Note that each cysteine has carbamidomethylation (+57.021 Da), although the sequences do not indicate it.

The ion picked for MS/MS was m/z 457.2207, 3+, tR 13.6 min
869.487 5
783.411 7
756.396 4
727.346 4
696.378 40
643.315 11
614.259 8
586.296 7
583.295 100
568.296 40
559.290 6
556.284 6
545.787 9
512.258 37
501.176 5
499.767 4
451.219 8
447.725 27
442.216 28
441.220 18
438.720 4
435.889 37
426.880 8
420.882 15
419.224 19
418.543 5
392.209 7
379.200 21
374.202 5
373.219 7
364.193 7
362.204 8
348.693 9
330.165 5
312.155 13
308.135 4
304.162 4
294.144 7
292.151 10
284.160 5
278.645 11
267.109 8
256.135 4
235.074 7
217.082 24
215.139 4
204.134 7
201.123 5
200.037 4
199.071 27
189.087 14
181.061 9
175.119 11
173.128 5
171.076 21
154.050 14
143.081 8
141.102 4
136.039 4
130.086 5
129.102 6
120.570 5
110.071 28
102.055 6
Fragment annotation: no ion series assigned
ID: no peptide assigned
Observed mass: 1368.640 Da

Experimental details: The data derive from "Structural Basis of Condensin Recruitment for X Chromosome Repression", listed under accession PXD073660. This sample is of Caenorhabditis elegans origin. Sample conditions: treatment: BS3 cross-linking; dose: 0.5 mM BS3; extract: in-gel trypsin digest of cross-linked bands. Digestion protease: trypsin. Instrument for these spectra: Orbitrap Ascend.